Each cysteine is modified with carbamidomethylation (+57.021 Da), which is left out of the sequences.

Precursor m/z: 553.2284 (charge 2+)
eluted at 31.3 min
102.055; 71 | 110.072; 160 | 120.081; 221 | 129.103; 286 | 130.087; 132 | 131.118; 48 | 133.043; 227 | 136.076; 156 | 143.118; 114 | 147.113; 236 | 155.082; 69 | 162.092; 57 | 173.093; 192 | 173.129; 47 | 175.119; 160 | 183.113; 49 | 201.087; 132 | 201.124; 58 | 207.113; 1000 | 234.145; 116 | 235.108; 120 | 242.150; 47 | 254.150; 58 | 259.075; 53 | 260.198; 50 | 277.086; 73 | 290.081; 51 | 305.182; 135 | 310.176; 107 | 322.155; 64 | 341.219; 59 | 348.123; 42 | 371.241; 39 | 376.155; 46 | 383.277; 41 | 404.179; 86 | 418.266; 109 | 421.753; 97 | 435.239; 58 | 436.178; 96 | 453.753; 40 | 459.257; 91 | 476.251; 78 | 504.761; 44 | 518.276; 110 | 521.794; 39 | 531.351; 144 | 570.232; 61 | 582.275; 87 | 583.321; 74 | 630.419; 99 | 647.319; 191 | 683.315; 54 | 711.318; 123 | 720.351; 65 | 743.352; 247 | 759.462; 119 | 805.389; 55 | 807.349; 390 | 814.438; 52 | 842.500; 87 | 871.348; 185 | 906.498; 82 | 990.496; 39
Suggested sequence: SFCEM[Oxidation]LM[Oxidation]R (confidence 99%)
Chemical formula: C44H72N12O15S3
Error: +1.8 ppm
Explained intensity: 43%
Cleavages seen: 6 of 7
Source protein: Class II histocompatibility antigen, M alpha chain (H2-DMa, P28078)
Neutral mass: 1104.442 Da
Order not fixed by the main ion series: S1-F2
Fragment assignments:
* 102.055 = imm. E
* 120.081 = imm. F
* 133.043 = imm. C(cam)
* 175.119 = y1
* 207.113 = a2
* 235.108 = b2
* 322.155 = y2
* 371.241 = y3-CH4SO
* 404.179 = y6-CH4SO 2+
* 435.239 = y3
* 436.178 = y6 2+
* 518.276 = y4-CH4SO
* 582.275 = y4
* 647.319 = y5-CH4SO
* 711.318 = y5
* 807.349 = y6-CH4SO
* 871.348 = y6
Probably mixed in: AEM[Oxidation]EVLLASK (2+, m/z 553.79): y1 147.113, b2 201.087, y2 234.145, y3 305.182, b3 348.123, y4 418.266, y5 531.351, y6 630.419, y7 759.462, y8 906.498

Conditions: Sample source (organism): Mus musculus. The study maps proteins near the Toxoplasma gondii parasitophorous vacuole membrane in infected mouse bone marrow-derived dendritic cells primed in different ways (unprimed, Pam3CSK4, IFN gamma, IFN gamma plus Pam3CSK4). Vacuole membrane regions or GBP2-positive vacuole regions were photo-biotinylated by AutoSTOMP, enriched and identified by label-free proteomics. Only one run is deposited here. Sample details: strain: T. gondii ME49 expressing GFP and luciferase; material: bone marrow-derived dendritic cells; treatment: Toxoplasma gondii infection; time: 2 h post-infection. Digestion protease: trypsin. Data were collected with HCD fragmentation on Q Exactive HF.